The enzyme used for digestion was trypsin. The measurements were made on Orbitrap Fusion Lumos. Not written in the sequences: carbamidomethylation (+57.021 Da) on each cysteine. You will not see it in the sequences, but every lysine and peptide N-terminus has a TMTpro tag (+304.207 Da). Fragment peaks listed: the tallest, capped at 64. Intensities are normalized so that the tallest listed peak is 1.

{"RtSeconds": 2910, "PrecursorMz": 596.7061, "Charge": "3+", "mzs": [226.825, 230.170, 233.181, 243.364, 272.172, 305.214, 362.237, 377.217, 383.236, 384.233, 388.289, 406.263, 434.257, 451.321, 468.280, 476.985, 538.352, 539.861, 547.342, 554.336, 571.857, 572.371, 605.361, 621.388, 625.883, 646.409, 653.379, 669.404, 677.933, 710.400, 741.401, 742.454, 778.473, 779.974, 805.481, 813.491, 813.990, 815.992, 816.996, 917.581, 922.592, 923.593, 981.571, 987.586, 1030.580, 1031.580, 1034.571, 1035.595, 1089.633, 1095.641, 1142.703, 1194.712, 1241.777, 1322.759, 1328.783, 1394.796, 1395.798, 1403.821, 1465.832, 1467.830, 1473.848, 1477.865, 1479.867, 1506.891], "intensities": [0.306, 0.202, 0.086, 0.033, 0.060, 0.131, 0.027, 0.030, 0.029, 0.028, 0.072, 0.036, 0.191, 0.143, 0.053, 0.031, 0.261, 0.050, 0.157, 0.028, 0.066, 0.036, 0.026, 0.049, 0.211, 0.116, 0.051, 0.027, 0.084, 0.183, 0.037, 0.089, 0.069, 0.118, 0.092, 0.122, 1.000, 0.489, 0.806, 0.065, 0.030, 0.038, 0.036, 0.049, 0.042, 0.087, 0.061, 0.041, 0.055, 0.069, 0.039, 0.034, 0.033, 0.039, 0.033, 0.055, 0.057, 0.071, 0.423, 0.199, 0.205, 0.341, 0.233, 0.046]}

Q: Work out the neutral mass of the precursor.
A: Result 1787.096 Da; calc: (m/z − 1.00728) × 3.

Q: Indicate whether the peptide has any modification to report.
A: No modifications to list.

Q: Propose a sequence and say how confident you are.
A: ELVKGDSK (confidence 99%)

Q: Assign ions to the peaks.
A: 305.214 -> whole tag | 406.263 -> a1 | 434.257 -> b1 | 451.321 -> y1 | 538.352 -> y2 | 539.861 -> b4^2 | 547.342 -> b2 | 571.857 -> y5^2 | 605.361 -> int. KGD | 621.388 -> y6^2 | 625.883 -> b6^2 | 646.409 -> b3 | 653.379 -> y3 | 669.404 -> b7^2 | 677.933 -> y7^2 | 710.400 -> y4 | 1142.703 -> y5 | 1241.777 -> y6

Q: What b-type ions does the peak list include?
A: b1, b2, b3, b4, b6 and b7.

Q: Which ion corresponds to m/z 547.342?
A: You are looking at b2 at m/z 547.342, which corresponds to the first 2 residues (EL), charge 1+.

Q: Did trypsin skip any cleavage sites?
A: 1 found, after K4.